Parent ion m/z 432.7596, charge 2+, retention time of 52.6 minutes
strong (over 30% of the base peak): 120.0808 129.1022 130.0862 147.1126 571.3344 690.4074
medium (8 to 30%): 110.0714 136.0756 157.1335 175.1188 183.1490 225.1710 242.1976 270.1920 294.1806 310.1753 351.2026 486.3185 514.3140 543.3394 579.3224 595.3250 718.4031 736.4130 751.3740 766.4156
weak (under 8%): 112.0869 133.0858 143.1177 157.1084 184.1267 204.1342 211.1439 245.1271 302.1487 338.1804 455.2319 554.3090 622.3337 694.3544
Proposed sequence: RIPFGFK
Estimated confidence: near certain
PTMs: none; Molecular formula: C43H65N11O8; Explained intensity: 75%; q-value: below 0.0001; Protein: DNA-directed RNA polymerase II subunit RPB1 (POLR2A, P24928); Residues: 797-803
Fragment matches: {"147.1126": "y1", "294.1806": "y2", "351.2026": "y3", "595.3250": "y5", "270.1920": "b2", "514.3140": "b4", "571.3344": "b5", "718.4031": "b6", "129.1022": "y1-H2O", "130.0862": "y1-NH3", "554.3090": "b5-NH3", "242.1976": "a2", "486.3185": "a4", "543.3394": "a5", "690.4074": "a6", "183.1490": "int(IP-CO)", "211.1439": "int(IP)", "245.1271": "int(PF)", "302.1487": "int(PFG)", "112.0869": "imm(R-NH3)", "120.0808": "imm(F)"}

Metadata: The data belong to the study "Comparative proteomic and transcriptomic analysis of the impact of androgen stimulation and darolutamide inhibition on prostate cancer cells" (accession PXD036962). Biological source: Homo sapiens. Enzymatic digestion was performed using trypsin. Peptides were fragmented with HCD and the spectra were recorded on Q Exactive Plus.